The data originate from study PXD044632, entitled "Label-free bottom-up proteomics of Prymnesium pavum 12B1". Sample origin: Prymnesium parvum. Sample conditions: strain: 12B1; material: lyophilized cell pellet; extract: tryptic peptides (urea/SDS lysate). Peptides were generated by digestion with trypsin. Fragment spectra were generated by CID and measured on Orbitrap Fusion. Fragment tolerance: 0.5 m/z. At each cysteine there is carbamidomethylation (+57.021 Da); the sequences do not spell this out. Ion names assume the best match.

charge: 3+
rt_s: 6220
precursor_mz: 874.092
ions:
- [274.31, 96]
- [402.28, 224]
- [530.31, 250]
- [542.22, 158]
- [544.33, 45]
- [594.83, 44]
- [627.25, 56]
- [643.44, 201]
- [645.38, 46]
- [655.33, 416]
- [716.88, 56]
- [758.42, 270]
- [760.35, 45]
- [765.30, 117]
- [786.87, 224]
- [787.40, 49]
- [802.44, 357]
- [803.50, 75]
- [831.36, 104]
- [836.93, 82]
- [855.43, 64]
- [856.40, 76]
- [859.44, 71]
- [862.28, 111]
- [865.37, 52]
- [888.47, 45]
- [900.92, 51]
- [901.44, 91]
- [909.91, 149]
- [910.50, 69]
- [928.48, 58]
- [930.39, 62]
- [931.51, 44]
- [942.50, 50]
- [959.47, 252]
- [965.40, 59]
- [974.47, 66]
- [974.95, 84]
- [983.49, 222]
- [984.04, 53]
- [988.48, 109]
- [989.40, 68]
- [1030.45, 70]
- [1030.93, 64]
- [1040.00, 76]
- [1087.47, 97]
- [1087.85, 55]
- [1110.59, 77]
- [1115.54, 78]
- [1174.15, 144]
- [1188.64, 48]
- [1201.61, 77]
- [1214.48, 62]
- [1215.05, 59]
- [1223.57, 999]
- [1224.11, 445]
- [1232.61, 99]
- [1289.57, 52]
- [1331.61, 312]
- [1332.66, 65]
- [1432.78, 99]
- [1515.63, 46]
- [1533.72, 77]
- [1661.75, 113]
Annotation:
274.31,y2
402.28,y3
530.31,y4
643.44,y5
758.42,y6
959.47,y8
1030.45,y9
1087.47,y10
544.33,y10 2+
1188.64,y11
594.83,y11 2+
1289.57,y12
645.38,y12 2+
909.91,y17 2+
983.49,y18 2+
1040.00,y19 2+
542.22,b5
655.33,b6
802.44,b7
859.44,b8
988.48,b9
1232.61,b11
1331.61,b12
1432.78,b13
716.88,b13 2+
1533.72,b14
1661.75,b16
831.36,b16 2+
1174.15,b22 2+
1223.57,b23 2+
855.43,y7-NH3
942.50,y8-NH3
900.92,y17-H2O 2+
974.47,y18-H2O 2+
1515.63,b14-H2O
786.87,b15-H2O 2+
803.50,b7 isotope
1332.66,b12 isotope
Candidate sequences:
- VAEELIFGEDEVTTGASNDLQQVR (confidence 99%)
Modified residues: none; Elemental formula: C111H178N30O43; Monoisotopic mass: 2619.2664 Da; Bonds covered: 17 of 23; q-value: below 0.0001; Observed mass: 2619.254 Da